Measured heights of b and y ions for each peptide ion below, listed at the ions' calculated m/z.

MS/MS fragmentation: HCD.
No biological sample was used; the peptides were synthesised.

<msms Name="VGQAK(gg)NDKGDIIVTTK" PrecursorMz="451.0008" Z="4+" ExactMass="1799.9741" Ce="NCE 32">
<mzs>147.113 157.097 175.108 224.642 248.160 285.156 338.177 349.208 356.193 448.277 487.798 561.361 564.276 602.333 620.818 674.445 712.374 723.402 758.920 827.401 846.493 955.496 1127.544</mzs>
<intensities>0.390 0.120 0.030 0.050 0.500 0.200 0.030 0.710 0.070 1.000 0.020 0.150 0.470 0.060 0.180 0.030 0.030 0.030 0.080 0.060 0.050 0.040 0.130</intensities>
<ann>"y1" "b2" "y3^2" "y4^2" "y2" "b3" "b9^3" "y3" "b4" "y4" "y9^2" "y5" "b10^2" "y11^2" "b11^2" "y6" "b6" "y12^2" "y13^2" "b7" "y8" "b8" "b10"</ann>
</msms>

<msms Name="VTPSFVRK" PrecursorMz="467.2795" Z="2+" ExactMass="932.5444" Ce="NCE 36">
<mzs>147.113 201.123 303.214 318.695 367.221 402.282 417.745 549.351 636.383 733.436 834.483</mzs>
<intensities>0.030 0.210 0.030 0.050 0.520 0.080 0.020 0.350 1.000 0.950 0.020</intensities>
<ann>"y1" "b2" "y2" "y5^2" "y6^2" "y3" "y7^2" "y4" "y5" "y6" "y7"</ann>
</msms>

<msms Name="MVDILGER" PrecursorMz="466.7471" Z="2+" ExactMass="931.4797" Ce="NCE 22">
<mzs>175.119 231.116 346.143 361.183 459.227 474.267 572.311 587.351 702.378 801.446</mzs>
<intensities>0.020 0.330 0.180 0.250 0.070 0.260 0.030 0.110 1.000 0.220</intensities>
<ann>"y1" "b2" "b3" "y3" "b4" "y4" "b5" "y5" "y6" "y7"</ann>
</msms>

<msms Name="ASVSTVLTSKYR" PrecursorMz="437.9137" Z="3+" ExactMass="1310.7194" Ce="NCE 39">
<mzs>159.076 175.119 258.145 277.158 327.682 338.182 384.224 433.758 466.277 484.282 527.798 553.309 654.357 767.441 866.509 967.557 1054.589</mzs>
<intensities>0.210 0.360 0.020 0.030 0.100 0.100 0.140 0.060 0.110 0.040 0.050 0.380 0.940 1.000 0.320 0.100 0.170</intensities>
<ann>"b2" "y1" "b3" "y4^2" "y5^2" "y2" "y6^2" "y7^2" "y3" "y8^2" "y9^2" "y4" "y5" "y6" "y7" "y8" "y9"</ann>
</msms>

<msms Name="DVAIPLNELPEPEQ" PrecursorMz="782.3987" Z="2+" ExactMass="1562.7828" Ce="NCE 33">
<mzs>147.076 215.103 276.119 286.140 373.172 399.224 496.277 502.214 599.267 712.351 852.446 965.530 1165.573</mzs>
<intensities>0.380 0.520 0.050 0.980 1.000 0.080 0.020 0.020 0.450 0.090 0.060 0.020 0.070</intensities>
<ann>"y1" "b2" "y2" "b3" "y3" "b4" "b5" "y4" "y5" "y6" "b8" "b9" "y10"</ann>
</msms>

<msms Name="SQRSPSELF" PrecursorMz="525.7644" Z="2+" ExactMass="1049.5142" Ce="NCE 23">
<mzs>166.086 216.098 279.170 322.162 372.199 386.683 443.225 459.231 592.298 643.316 679.330 772.358 835.431 885.442</mzs>
<intensities>0.340 0.030 0.230 0.010 0.030 0.270 1.000 0.050 0.030 0.060 0.020 0.700 0.050 0.510</intensities>
<ann>"y1" "b2" "y2" "b6^2" "b3" "b7^2" "b8^2" "b4" "y5" "b6" "y6" "b7" "y7" "b8"</ann>
</msms>

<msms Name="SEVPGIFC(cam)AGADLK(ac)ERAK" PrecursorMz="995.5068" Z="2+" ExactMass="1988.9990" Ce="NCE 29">
<mzs>217.082 316.150 374.251 503.294 583.309 673.399 704.356 730.377 760.898 786.483 789.409 837.935 887.469 901.510 972.547 1029.569 1100.606 1260.636 1407.705 1577.810 1674.863</mzs>
<intensities>0.110 0.040 0.010 0.020 0.030 0.020 0.060 0.010 0.020 0.060 0.020 1.000 0.120 0.030 0.020 0.090 0.070 0.110 0.140 0.020 0.080</intensities>
<ann>"b2" "b3" "y3" "y4" "b6" "y5" "y12^2" "b7" "y13^2" "y6" "y14^2" "y15^2" "y16^2" "y7" "y8" "y9" "y10" "y11" "y12" "y14" "y15"</ann>
</msms>

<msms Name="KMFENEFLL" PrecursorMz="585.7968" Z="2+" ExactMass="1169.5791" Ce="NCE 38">
<mzs>132.102 245.186 407.211 536.254 650.297 779.339 926.408 1039.492</mzs>
<intensities>0.860 0.410 0.210 0.240 0.240 1.000 0.370 0.050</intensities>
<ann>"y1" "y2" "b3" "b4" "b5" "b6" "b7" "b8"</ann>
</msms>